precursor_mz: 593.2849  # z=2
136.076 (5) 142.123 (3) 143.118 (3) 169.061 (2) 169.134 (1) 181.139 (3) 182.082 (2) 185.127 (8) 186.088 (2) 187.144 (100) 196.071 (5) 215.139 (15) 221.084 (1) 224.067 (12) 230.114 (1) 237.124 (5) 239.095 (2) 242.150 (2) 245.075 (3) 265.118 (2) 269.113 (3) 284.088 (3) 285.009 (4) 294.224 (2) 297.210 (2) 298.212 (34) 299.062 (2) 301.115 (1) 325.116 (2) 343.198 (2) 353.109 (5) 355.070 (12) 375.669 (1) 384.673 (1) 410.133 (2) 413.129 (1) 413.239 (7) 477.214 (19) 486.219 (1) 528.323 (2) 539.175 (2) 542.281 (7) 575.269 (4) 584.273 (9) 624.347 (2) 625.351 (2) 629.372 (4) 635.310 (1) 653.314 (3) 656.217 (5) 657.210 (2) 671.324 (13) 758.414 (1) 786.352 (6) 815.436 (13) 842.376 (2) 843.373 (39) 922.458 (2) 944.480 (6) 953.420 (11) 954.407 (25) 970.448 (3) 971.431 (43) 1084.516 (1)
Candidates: {"TIQGDEEDLR(+10.01)": "99%"}
Monoisotopic mass: 1184.5549 Da
Source protein: Alpha-soluble NSF attachment protein (NAPA, P54920)
Protein positions: 286-295
Order not shown by the fragments: none
Fragment matches: {"185.127": "y(1)", "186.088": "int QG", "187.144": "a(2)", "215.139": "b(2)", "242.150": "int IQ", "245.075": "int DE", "298.212": "y(2)", "301.115": "int QGD", "343.198": "b(3)", "384.673": "y(6)-18(2+)", "413.239": "y(3)", "477.214": "y(8)-18(2+)", "486.219": "y(8)(2+)", "542.281": "y(4)", "653.314": "y(5)-18", "671.324": "y(5)", "786.352": "y(6)", "843.373": "y(7)", "953.420": "y(8)-18", "954.407": "y(8)-17", "971.431": "y(8)", "1084.516": "y(9)"}

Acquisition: This sample is of Homo sapiens origin. Recorded for this sample: strain: HAP1; material: cells; dose: 5 µM; time: 4 hours; extract: diGly (ubiquitin remnant) peptide enrichment. Proteins were proteolysed with trypsin. MS2 spectra: HCD, acquired on Q Exactive Plus.